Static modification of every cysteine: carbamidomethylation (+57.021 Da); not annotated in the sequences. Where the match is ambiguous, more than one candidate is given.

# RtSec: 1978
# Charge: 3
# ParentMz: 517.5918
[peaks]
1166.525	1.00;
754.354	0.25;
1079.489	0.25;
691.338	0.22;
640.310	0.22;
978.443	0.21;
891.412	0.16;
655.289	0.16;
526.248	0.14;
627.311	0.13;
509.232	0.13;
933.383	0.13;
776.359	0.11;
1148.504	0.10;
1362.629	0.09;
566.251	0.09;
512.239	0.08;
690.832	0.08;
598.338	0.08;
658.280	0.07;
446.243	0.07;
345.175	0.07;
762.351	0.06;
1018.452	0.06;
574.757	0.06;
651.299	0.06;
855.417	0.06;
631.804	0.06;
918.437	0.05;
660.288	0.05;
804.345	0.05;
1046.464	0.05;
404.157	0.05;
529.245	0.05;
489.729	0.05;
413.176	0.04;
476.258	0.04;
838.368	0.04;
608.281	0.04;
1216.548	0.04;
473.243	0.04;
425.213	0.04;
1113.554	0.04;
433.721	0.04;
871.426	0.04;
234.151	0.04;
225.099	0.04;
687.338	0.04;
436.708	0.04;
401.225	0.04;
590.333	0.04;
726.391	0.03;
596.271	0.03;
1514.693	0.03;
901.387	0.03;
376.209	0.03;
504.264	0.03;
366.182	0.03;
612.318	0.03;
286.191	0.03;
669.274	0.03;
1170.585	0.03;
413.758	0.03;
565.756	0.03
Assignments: y4 = 526.248, y5 = 655.289, y6 = 754.354, y7 = 891.412, y8 = 978.443, y8²⁺ = 489.729, y9 = 1079.489, y10 = 1166.525, y11²⁺ = 640.310, y12²⁺ = 690.832, y3-H2O = 345.175, y4-NH3 = 509.232, y10-H2O = 1148.504, y10-H2O²⁺ = 574.757, y11-NH3²⁺ = 631.804, y12-H2O = 1362.629, b10-H2O²⁺ = 504.264, b11-H2O = 1170.585, internal-SH = 225.099, internal-STSH = 413.176, internal-TSHV = 425.213
Candidate peptides:
  GITISTSHVEYESK - confident, 99%
Mods: none
Molecular formula: C67H107N17O25
Monoisotopic mass: 1549.7624 Da
Precursor mass error: -5.7 ppm
Share of listed intensity explained: 57%
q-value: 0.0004

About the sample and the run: The sample was digested using trypsin. Mass spectrometer used: timsTOF Pro.